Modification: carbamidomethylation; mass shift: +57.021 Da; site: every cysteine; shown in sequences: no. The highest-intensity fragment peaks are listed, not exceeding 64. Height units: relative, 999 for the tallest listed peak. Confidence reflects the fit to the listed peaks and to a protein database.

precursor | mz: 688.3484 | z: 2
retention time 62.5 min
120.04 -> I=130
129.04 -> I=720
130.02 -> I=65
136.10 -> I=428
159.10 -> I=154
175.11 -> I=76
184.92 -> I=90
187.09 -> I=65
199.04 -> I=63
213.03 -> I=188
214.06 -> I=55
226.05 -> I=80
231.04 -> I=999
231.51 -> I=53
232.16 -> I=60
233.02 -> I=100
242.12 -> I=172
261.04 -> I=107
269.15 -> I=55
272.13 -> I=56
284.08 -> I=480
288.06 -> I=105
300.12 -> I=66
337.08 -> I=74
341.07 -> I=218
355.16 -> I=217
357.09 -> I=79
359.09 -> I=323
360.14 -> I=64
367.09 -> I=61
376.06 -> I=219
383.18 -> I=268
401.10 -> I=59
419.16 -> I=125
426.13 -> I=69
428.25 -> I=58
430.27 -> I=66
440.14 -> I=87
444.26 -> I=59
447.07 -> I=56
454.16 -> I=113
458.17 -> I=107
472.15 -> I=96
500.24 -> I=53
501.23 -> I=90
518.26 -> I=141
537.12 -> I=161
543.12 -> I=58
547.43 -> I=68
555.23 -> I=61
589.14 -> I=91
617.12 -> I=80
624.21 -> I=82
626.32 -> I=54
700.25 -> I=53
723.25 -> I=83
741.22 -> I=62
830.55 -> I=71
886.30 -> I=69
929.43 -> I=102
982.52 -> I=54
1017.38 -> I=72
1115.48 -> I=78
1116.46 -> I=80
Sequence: YPDAVATWLKPD
Probability: 99%
Other possibilities: none found
Calculated mass: 1374.6820 Da; Specificity: one end was not made by the enzyme
Matched peaks: y2 231.04; y3 359.09; b3 376.06; y3-H2O 341.07; y2-H2O 213.03; imm W 159.10; a5 518.26; a4 419.16; y4-H2O 454.16; b2 261.04; y8 929.43; a2 233.02; y4 472.15; y9++ 501.23; b6 617.12; y10 1115.48; b9 1017.38; b8-H2O 886.30; y3 isotope 360.14; b4 447.07; y9-H2O 982.52; b7-H2O 700.25

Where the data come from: Proteins were proteolysed with trypsin. Peptides were fragmented with HCD. Expect fragment mass errors of up to 0.5 m/z.